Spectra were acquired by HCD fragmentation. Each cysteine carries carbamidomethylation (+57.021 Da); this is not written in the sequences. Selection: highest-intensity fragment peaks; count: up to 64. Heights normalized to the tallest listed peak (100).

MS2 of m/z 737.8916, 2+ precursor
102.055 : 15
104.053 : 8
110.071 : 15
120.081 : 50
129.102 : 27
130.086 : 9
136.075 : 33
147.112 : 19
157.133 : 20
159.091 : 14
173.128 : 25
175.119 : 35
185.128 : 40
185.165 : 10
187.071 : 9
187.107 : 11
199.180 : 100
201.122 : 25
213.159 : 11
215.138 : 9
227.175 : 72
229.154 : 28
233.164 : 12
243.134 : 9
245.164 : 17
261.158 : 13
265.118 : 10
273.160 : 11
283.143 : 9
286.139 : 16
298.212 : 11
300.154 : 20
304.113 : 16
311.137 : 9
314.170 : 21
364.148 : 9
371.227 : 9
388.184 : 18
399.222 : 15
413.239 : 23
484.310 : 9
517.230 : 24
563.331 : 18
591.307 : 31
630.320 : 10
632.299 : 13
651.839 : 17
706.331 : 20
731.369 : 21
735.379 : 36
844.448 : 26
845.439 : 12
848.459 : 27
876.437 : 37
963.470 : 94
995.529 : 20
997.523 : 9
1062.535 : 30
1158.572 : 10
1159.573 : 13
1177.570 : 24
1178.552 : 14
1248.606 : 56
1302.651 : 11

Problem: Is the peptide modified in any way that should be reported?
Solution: No modifications to list.

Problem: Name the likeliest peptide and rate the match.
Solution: LLADVSGIDWMVR (99%)

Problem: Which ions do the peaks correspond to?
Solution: {"175.119": "y1", "591.307": "y4", "706.331": "y5", "876.437": "y7", "963.470": "y8", "1062.535": "y9", "1177.570": "y10", "1248.606": "y11", "227.175": "b2", "298.212": "b3", "413.239": "b4", "199.180": "a2", "157.133": "internal-LA-CO", "185.128": "internal-LA", "187.071": "internal-AD", "187.107": "internal-VS", "286.139": "internal-ADV", "300.154": "internal-LAD", "399.222": "internal-LADV", "104.053": "imm(M)", "159.091": "imm(W)"}

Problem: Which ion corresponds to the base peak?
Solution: Peak at m/z 199.180, assigned a2: the first 2 residues (LL), charge 1+, minus CO.

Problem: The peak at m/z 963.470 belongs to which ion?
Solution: m/z 963.470 is y8: the last 8 residues (SGIDWMVR), charge 1+.

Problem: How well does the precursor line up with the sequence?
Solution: The deviation from the calculated m/z of 737.8898 is +2.5 ppm.

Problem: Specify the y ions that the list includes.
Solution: y1, y4, y5, y7, y8, y9, y10 and y11.